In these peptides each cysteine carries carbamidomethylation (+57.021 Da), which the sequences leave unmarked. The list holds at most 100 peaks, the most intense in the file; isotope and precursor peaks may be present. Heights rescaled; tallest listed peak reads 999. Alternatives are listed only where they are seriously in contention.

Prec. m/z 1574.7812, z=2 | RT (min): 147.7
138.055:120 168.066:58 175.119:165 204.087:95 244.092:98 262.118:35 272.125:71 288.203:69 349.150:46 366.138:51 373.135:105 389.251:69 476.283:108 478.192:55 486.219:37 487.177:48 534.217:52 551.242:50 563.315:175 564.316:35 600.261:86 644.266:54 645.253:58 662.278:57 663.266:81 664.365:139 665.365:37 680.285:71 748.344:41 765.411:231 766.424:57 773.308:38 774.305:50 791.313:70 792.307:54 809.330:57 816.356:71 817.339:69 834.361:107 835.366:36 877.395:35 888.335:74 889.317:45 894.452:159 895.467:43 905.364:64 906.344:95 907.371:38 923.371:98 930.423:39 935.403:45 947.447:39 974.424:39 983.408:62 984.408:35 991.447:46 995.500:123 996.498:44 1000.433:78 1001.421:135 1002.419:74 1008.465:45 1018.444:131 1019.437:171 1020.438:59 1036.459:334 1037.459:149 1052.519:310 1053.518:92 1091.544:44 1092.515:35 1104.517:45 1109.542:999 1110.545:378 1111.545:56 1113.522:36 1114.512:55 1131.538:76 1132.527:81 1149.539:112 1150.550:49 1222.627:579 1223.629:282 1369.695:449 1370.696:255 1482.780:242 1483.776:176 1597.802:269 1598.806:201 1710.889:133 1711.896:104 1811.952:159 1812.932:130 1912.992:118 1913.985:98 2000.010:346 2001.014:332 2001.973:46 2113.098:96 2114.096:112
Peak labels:
y1 +R 175.119
y2 +L 288.203
y3 +T 389.251
y4 +S 476.283
y5 +S 563.315
y6 +T 664.365
y7 +T 765.411
y8 +E 894.452
y9 +T 995.500
y10 +G 1052.519
y11 +G 1109.542
y12 +L 1222.627
y13 +F 1369.695
y14 +L 1482.780
y15 +D 1597.802
y16 +L 1710.889
y17 +T 1811.952
y18 +T 1912.992
y19 +S 2000.010
y20 +I 2113.098
b5 551.242
b6 +E 680.285
b7 +E 809.330
b8 +N 923.371
b9 +L 1036.459
b10 +I 1149.539
y11-NH3 1092.515
b3-H2O 272.125
b5-NH3 534.217
b6-H2O 662.278
b6-NH3 663.266
b7-H2O 791.313
b8-H2O 905.364
b8-NH3 906.344
b9-H2O 1018.444
b9-NH3 1019.437
b10-H2O 1131.538
a9 1008.465
int. NE 244.092
int. FN 262.118
int. SFN 349.150
int. NEE 373.135
int. SFNE 478.192
int. EENL 486.219
int. NEEN 487.177
y5 M+1 564.316
y6 M+1 665.365
y9 M+1 996.498
b9-NH3 M+1 1020.438
b9 M+1 1037.459
y10 M+1 1053.518
y11 M+1 1110.545
y11 M+2 1111.545
b10 M+1 1150.550
y12 M+1 1223.629
y13 M+1 1370.696
y14 M+1 1483.776
y15 M+1 1598.806
y16 M+1 1711.896
y18 M+1 1913.985
y19 M+1 2001.014
y20 M+1 2114.096
Candidate: TTSFNEENLISTTLDLFLGGTETTSSTLR
Estimated confidence: 0.99
PTMs: none
Error: +0.6 ppm
Intensity explained: 80%
Backbone bonds with an ion: 24 of 28
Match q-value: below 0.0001
Source protein: Cytochrome P450 2J5 (Cyp2j5, O54749)
Residues: 292-320
Taxon: Mus musculus
Measured neutral mass: 3147.548 Da

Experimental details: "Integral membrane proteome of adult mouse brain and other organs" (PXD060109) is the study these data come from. Sample organism: Mus musculus. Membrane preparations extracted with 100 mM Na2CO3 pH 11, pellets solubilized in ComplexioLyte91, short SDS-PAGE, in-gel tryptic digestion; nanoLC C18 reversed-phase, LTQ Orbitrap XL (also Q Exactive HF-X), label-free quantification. Conditions of this sample: genotype: wild type; material: kidney; extract: integral membrane fraction (carbonate-extracted); time: adult. The proteins were cleaved with trypsin.